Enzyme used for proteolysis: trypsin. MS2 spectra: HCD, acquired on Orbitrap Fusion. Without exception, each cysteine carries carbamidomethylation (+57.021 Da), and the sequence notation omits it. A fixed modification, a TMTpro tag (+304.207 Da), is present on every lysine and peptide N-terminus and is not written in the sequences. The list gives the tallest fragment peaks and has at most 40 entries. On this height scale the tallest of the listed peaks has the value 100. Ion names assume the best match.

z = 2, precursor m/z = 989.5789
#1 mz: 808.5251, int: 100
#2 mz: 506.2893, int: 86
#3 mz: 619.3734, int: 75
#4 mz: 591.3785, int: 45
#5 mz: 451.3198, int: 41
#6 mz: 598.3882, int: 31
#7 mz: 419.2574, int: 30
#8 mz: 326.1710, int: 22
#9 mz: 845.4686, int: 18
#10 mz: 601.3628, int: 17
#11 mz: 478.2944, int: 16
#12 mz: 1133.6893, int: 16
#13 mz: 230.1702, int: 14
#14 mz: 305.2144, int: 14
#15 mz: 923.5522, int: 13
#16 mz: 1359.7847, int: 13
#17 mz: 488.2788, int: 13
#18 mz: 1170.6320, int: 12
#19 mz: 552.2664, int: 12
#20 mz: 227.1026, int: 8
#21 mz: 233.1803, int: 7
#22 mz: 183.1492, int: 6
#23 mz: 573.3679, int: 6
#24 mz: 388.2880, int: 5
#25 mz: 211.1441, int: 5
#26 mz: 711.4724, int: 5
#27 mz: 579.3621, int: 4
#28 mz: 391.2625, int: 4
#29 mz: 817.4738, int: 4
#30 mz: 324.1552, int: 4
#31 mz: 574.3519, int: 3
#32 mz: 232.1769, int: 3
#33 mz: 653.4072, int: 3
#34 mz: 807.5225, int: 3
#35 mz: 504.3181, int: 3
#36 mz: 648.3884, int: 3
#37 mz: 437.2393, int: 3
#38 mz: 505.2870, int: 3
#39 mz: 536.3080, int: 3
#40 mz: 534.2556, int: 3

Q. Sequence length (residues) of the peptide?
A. 12 residues long.

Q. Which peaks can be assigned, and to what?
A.
mz,ion
451.3198,y1 +K
598.3882,y2 +F
711.4724,y3 +L
808.5251,y4 +P
923.5522,y5 +D
1133.6893,y7 +PI
1359.7847,y9 +PE
419.2574,b1 +N
506.2893,b2 +S
619.3734,b3 +I
845.4686,b5 +PE
1170.6320,b8 +PID
488.2788,b2-18
601.3628,b3-18
391.2625,a1
478.2944,a2
591.3785,a3
817.4738,a5
183.1492,int IP-28
211.1441,int IP
227.1026,int PE
324.1552,int PEP
326.1710,int PID
437.2393,int IPEP
536.3080,int PIDPL
552.2664,int PEPID
305.2144,whole tag

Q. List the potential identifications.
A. NSIPEPIDPLFK - 0.99

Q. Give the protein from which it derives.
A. E3 SUMO-protein ligase RanBP2 (Ranbp2, A0A8I5YC36), residues 620 to 631 (shared; other genes: 1).